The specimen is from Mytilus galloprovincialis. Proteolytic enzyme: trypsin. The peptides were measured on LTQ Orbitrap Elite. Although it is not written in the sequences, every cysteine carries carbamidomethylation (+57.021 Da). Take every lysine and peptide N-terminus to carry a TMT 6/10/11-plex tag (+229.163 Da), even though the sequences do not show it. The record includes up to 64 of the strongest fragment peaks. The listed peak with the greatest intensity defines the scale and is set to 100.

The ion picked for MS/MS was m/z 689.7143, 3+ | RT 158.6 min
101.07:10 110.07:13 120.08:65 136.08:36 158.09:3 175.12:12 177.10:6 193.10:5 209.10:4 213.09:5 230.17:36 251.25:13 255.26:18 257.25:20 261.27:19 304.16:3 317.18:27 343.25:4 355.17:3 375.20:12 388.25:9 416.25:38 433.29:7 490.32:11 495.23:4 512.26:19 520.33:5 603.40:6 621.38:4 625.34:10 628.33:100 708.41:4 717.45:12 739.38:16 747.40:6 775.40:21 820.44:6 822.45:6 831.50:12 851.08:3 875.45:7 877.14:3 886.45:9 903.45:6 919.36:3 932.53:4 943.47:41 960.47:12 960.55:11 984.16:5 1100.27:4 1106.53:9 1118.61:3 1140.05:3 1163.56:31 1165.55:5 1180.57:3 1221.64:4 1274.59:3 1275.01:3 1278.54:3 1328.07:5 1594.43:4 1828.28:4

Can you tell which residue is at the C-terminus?
That is lysine (K).

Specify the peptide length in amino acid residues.
Its length is 14 residues.

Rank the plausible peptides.
LFINNEWVNSTSGK (99%)

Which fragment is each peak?
120.08 is F immonium | 230.17 is intact tag | 343.25 is b_1 | 433.29 is y_2 | 490.32 is b_2 | 520.33 is y_3 | 603.40 is b_3 | 621.38 is y_4 | 708.41 is y_5 | 717.45 is b_4 | 822.45 is y_6 | 831.50 is b_5
Apparently also in the isolation window: WPDFQGYGFNLHAER, 3+, precursor 689.34. Ions: 175.12 is y_1 | 304.16 is y_2 | 375.20 is y_3 | 512.26 is y_4 | 625.34 is y_5 | 628.33 is b_3 | 739.38 is y_6 | 775.40 is b_4 | 886.45 is y_7 | 903.45 is b_5 | 943.47 is y_8 | 960.47 is b_6 | 1106.53 is y_9 | 1163.56 is y_10